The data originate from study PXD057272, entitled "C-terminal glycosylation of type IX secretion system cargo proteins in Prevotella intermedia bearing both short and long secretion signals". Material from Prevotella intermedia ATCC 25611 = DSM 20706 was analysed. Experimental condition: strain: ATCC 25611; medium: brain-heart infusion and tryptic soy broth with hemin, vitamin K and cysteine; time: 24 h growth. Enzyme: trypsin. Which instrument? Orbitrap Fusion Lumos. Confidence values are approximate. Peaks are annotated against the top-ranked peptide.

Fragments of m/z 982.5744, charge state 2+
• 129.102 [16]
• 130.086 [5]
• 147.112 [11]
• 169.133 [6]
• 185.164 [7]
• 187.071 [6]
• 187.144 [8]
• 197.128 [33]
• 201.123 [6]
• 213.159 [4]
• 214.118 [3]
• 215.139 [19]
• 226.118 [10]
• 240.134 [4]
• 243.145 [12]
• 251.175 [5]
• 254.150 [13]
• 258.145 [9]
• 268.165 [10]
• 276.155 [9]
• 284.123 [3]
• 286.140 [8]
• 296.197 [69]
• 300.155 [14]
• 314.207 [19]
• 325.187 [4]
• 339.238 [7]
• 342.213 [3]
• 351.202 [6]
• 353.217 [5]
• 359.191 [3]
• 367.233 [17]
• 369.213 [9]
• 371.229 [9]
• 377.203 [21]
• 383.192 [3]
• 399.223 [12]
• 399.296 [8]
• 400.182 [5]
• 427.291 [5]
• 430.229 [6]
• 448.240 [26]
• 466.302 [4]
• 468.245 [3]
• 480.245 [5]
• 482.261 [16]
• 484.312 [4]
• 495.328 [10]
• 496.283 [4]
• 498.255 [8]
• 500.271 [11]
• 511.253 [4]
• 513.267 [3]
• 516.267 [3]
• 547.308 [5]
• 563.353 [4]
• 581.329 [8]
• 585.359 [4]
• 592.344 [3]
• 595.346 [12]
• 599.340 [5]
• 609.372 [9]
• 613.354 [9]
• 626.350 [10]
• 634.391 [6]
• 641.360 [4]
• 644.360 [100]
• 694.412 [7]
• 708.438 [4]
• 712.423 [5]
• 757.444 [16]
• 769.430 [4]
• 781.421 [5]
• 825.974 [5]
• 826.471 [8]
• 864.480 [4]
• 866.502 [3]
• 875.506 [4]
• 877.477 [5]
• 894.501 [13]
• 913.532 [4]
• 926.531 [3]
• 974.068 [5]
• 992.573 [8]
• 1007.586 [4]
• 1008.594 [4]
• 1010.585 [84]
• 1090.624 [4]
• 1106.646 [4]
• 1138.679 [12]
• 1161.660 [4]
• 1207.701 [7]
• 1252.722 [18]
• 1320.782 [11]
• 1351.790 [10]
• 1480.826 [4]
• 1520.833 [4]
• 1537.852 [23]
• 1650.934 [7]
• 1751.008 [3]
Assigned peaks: 147.112 y1 +K | 276.155 y2 +E | 377.203 y3 +T | 448.240 y4 +A | 547.308 y5 +V | 644.360 y6 +P | 757.444 y7 +I | 913.532 y9 +GV | 1010.585 y10 +P | 1138.679 y11 +K | 1252.722 y12 +N | 1351.790 y13 +V | 1480.826 y14 +E | 1537.852 y15 +G | 769.430 y15^2 | 1650.934 y16 +I | 825.974 y16^2 | 875.506 y17^2 +V | 215.139 b2 +IT | 314.207 b3 +V | 427.291 b4 +I | 484.312 b5 +G | 613.354 b6 +E | 712.423 b7 +V | 826.471 b8 +N | 1207.701 b12 | 1320.782 b13 +I | 129.102 y1-18 | 130.086 y1-17 | 258.145 y2-18 | 359.191 y3-18 | 430.229 y4-18 | 626.350 y6-18 | 992.573 y10-18 | 1520.833 y15-17 | 866.502 y17-18^2 | 197.128 b2-18 | 296.197 b3-18 | 466.302 b5-18 | 595.346 b6-18 | 694.412 b7-18 | 1090.624 b11-18 | 187.144 a2 | 399.296 a4 | 585.359 a6 | 974.068 precursor-17^2 | 185.164 int VI-28 | 187.071 int GE | 201.123 int TV | 213.159 int VI | 214.118 int VN | 243.145 int NK | 254.150 int PGV | 268.165 int PVA | 286.140 int GEV | 300.155 int IGE | 342.213 int VNK | 367.233 int PGVI | 369.213 int PVAT | 371.229 int TVIG | 399.223 int VIGE | 400.182 int GEVN | 498.255 int PVATE | 563.353 int PGVIPV
Interpretation: ITVIGEVNKPGVIPVATEK (confidence 99%)
Modifications: none
Theoretical neutral mass: 1963.1354 Da
Error: -0.6 ppm
Explained intensity: 81%
Bonds covered: 16 of 18
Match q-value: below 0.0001
Taxon: Prevotella intermedia
Neutral mass: 1963.134 Da